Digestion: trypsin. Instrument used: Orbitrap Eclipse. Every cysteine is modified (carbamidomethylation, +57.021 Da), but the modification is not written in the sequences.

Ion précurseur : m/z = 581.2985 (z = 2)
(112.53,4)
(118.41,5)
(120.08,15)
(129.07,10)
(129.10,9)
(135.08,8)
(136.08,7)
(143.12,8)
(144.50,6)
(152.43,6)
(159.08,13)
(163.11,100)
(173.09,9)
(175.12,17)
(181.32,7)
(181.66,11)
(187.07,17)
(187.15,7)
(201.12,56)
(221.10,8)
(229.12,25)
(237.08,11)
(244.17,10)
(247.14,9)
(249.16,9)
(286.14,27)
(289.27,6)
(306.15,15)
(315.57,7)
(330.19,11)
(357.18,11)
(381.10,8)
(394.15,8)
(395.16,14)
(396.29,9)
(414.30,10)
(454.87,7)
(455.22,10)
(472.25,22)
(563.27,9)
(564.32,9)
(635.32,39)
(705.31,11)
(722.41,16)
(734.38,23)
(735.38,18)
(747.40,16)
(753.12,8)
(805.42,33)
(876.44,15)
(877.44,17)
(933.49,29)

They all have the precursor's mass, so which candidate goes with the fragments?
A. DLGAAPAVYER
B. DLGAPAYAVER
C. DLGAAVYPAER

C, i.e. DLGAAVYPAER.

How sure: 99%
Marked peaks:
* 201.12 = a2
* 635.32 = y5
* 805.42 = y7
* 933.49 = y9
* 286.14 = b3
* 229.12 = b2
* 734.38 = y6
* 472.25 = y4
* 175.12 = y1
* 876.44 = y8
* 357.18 = b4
* 455.22 = y4-NH3
* 136.08 = imm Y